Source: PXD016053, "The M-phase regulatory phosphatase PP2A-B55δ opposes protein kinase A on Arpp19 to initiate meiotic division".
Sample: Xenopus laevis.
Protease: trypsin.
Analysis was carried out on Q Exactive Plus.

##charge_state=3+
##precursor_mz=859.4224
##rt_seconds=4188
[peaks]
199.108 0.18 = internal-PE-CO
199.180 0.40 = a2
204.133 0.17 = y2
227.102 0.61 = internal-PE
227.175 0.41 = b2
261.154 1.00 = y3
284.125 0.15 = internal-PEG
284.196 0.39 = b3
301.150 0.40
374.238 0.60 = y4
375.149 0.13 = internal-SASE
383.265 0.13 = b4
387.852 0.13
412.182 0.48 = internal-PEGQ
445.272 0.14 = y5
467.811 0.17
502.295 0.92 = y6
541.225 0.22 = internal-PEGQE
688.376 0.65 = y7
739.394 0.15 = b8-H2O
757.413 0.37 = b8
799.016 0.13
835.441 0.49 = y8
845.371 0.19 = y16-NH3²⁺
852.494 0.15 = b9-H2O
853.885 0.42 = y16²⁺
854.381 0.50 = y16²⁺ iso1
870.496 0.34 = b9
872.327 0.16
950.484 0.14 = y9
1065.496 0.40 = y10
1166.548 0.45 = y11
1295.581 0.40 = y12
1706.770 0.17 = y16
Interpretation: ILGVSASEIPEGQETDDFWGALGGK
Match probability: 0.99
Mods: none; Theoretical neutral mass: 2575.2442 Da; Precursor mass error: +0.4 ppm; Intensity explained: 92%; Bond coverage: 16 of 24; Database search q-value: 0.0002; Measured neutral mass: 2575.245 Da